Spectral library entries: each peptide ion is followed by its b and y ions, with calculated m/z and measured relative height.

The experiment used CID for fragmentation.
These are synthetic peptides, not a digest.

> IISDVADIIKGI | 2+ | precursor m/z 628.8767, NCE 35
189.123 = 40 (y2); 227.175 = 130 (b2); 314.207 = 40 (b3); 317.218 = 390 (y3); 429.234 = 50 (b4)
430.302 = 210 (y4); 472.277 = 20 (y9^2); 515.793 = 60 (y10^2); 528.303 = 200 (b5); 534.819 = 100 (b10^2)
543.386 = 130 (y5); 563.329 = 400 (b11^2); 572.335 = 160 (y11^2); 599.340 = 160 (b6); 658.413 = 210 (y6)
714.367 = 140 (b7); 729.451 = 410 (y7); 827.451 = 330 (b8); 828.519 = 210 (y8); 940.535 = 659 (b9)
943.546 = 90 (y9); 1030.578 = 999 (y10); 1068.630 = 260 (b10); 1125.651 = 180 (b11); 1143.662 = 50 (y11)

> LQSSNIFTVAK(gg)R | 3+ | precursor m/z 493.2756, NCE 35
175.119 = 50 (y1); 242.150 = 240 (b2); 244.651 = 20 (y3^2); 294.185 = 50 (y4^2); 329.182 = 40 (b3)
344.709 = 110 (y5^2); 416.214 = 40 (b4); 417.257 = 160 (y2); 418.243 = 180 (y6^2); 474.785 = 420 (y7^2)
488.294 = 250 (y3); 530.257 = 80 (b5); 531.806 = 40 (y8^2); 575.322 = 50 (y9^2); 587.362 = 210 (y4)
618.838 = 999 (y10^2); 643.341 = 190 (b6); 652.354 = 50 (b11^2); 682.868 = 160 (y11^2); 688.410 = 260 (y5)
790.409 = 30 (b7); 835.478 = 60 (y6); 891.457 = 20 (b8)

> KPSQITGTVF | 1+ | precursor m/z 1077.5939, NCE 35
313.187 = 20 (b3); 441.246 = 20 (b4); 524.271 = 20 (y5); 554.330 = 150 (b5); 637.356 = 40 (y6)
655.377 = 100 (b6); 712.399 = 80 (b7); 765.414 = 50 (y7); 813.446 = 290 (b8); 852.446 = 30 (y8)
912.515 = 999 (b9); 949.499 = 60 (y9)

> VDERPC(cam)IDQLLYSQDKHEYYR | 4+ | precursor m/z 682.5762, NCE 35
215.103 = 20 (b2); 379.169 = 20 (b6^2); 384.177 = 80 (y5^2); 435.711 = 20 (b7^2); 448.225 = 90 (y6^2)
463.546 = 50 (y10^3); 493.224 = 90 (b8^2); 500.246 = 60 (b4); 501.246 = 190 (y3); 538.935 = 50 (y12^3)
557.253 = 200 (b9^2); 569.767 = 40 (y8^2); 581.621 = 60 (y13^3); 597.299 = 40 (b5); 613.795 = 500 (b10^2)
619.964 = 60 (y14^3); 630.288 = 410 (y4); 654.319 = 30 (b16^3); 657.658 = 240 (y15^3); 670.337 = 180 (b11^2)
694.815 = 659 (y10^2); 700.006 = 20 (b17^3); 743.020 = 70 (b18^3); 751.357 = 999 (y11^2); 751.869 = 240 (b12^2)
757.330 = 160 (b6); 767.347 = 100 (y5); 795.385 = 50 (b13^2); 807.899 = 350 (y12^2); 838.401 = 330 (y19^3)
870.414 = 80 (b7); 871.928 = 180 (y13^2); 876.743 = 420 (y20^3); 895.442 = 50 (y6); 916.928 = 40 (b15^2)
929.442 = 130 (y14^2); 985.441 = 70 (b8); 1010.469 = 20 (y7); 1113.499 = 90 (b9); 1114.526 = 80 (y17^2)
1226.583 = 50 (b10); 1339.667 = 20 (b11)